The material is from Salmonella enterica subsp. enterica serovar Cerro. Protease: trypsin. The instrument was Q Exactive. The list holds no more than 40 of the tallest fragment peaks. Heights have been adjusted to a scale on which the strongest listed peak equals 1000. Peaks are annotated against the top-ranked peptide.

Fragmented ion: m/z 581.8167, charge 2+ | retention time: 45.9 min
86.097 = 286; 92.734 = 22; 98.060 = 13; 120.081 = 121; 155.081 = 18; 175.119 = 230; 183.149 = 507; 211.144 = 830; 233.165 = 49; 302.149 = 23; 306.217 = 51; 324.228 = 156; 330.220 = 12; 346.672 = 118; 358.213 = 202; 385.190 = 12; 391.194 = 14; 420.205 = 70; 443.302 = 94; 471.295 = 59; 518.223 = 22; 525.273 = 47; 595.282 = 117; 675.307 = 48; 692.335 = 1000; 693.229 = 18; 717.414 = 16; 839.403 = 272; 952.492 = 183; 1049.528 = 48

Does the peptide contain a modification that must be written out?
The answer is no.

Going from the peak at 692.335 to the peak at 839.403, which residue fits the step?
For a gap of 147.068, the match is phenylalanine (F), with residue mass 147.068.

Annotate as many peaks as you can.
175.119 -> y1 | 391.194 -> y3 | 595.282 -> y5 | 692.335 -> y6 | 346.672 -> y6++ | 839.403 -> y7 | 420.205 -> y7++ | 952.492 -> y8 | 525.273 -> y9++ | 211.144 -> b2 | 324.228 -> b3 | 471.295 -> b4 | 675.307 -> y6-NH3 | 306.217 -> b3-H2O | 183.149 -> a2 | 443.302 -> a4 | 155.081 -> int(PG) | 302.149 -> int(FPG) | 358.213 -> int(PLF) | 518.223 -> int(PGFTD) | 86.097 -> imm(L/I) | 120.081 -> imm(F)

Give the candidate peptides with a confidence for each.
LPLFPGFTDR
P(correct): 99%

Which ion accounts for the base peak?
The peak at m/z 692.335 belongs to y6, i.e. the last 6 residues (PGFTDR), charge 1+.

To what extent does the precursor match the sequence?
Calculation gives m/z 581.8164, hence an error of +0.5 ppm.